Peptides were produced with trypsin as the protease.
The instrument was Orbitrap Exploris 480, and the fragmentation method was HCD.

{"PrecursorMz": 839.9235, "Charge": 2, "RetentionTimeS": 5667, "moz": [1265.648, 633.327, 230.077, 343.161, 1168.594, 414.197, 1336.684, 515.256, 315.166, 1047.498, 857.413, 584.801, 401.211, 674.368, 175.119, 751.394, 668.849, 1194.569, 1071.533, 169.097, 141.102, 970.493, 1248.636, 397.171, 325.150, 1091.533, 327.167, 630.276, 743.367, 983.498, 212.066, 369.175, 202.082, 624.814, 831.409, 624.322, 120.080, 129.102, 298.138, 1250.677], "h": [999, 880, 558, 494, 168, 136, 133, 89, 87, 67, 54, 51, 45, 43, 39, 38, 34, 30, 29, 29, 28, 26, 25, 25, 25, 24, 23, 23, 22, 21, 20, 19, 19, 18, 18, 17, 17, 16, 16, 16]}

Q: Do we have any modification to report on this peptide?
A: None to report.

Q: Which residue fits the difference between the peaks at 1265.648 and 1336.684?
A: Difference 71.036, in line with alanine (A) (residue mass 71.037).

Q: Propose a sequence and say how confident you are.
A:
1. DNIAPPTLNLDNPER (very high, 99%)

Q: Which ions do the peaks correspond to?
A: 175.119 y1 | 401.211 y3 | 515.256 y4 | 743.367 y6 | 857.413 y7 | 970.493 y8 | 1071.533 y9 | 1168.594 y10 | 584.801 y10(2+) | 1265.648 y11 | 633.327 y11(2+) | 1336.684 y12 | 668.849 y12(2+) | 230.077 b2 | 343.161 b3 | 414.197 b4 | 624.322 y11-H2O(2+) | 624.814 y11-NH3(2+) | 212.066 b2-H2O | 325.150 b3-H2O | 397.171 b4-NH3 | 202.082 a2 | 315.166 a3 | 831.409 precursor-NH3(2+) | 141.102 internal-AP-CO | 169.097 internal-AP

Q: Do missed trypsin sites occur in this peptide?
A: No missed sites.